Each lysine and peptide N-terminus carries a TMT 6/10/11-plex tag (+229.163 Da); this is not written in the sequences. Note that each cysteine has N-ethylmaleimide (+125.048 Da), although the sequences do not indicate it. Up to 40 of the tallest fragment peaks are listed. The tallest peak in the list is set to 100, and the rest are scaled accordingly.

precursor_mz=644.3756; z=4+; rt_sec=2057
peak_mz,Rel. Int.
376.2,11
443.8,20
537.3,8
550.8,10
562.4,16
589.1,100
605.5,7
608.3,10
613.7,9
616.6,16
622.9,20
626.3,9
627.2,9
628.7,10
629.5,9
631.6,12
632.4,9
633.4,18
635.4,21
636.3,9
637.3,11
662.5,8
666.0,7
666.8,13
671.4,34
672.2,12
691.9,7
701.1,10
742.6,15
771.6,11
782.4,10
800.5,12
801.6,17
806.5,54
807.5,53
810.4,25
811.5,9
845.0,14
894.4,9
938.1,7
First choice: KIADEKYNDTFWK [0.98]
Mass error: +2.6 ppm
Share of listed intensity explained: 35%
Protein: Endoplasmin (Hsp90b1, P08113)
Protein's organism: Mus musculus
Fragment annotation:
- 589.1: b9 3+
- 810.4: y4
- 443.8: b4 2+
- 622.9: b10 3+
- 562.4: y2
- 845.0: y9 2+
- 771.6: b3
- 376.2: y1
- 811.5: y4 isotope
- 938.1: y11 2+

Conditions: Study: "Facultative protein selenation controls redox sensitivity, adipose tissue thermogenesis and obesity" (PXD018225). The sample analysed here came from Mus musculus. Protease: trypsin. Fragmentation by CID; spectra measured on LTQ Orbitrap Velos. Fragment masses are of low resolution, good to about 0.5 m/z.